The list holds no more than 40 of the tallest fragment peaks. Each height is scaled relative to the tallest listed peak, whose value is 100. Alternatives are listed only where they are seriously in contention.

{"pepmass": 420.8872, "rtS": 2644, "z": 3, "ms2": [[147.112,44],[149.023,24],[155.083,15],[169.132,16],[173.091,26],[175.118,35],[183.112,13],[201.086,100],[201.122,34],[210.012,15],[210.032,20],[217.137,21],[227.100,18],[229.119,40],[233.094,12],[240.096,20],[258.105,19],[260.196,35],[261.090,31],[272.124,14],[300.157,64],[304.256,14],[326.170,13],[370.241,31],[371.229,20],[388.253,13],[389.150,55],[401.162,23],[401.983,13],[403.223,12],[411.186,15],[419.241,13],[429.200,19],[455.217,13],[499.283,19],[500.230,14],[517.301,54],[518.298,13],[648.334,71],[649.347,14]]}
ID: AEVEAIMEQLK
Estimated probability: 0.99
Mass error: -2.7 ppm
Backbone bonds with an ion: 9 of 10
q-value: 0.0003
Taxon: Homo sapiens
Order not shown by the fragments: A1-E2
Fragment annotation: 147.112 (y1); 260.196 (y2); 388.253 (y3); 517.301 (y4); 648.334 (y5); 201.086 (b2); 300.157 (b3); 429.200 (b4); 500.230 (b5); 370.241 (y3-H2O); 371.229 (y3-NH3); 499.283 (y4-H2O); 411.186 (b4-H2O); 173.091 (a2); 201.122 (internal EV-CO); 229.119 (internal EV); 233.094 (internal ME-CO); 261.090 (internal ME); 389.150 (internal MEQ)

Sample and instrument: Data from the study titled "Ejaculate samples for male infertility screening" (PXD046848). Species of origin: Homo sapiens. The sample: material: spermatozoa; clinical group: healthy normozoospermic fertile. Digestion: trypsin. Mass spectrometer: Q Exactive HF.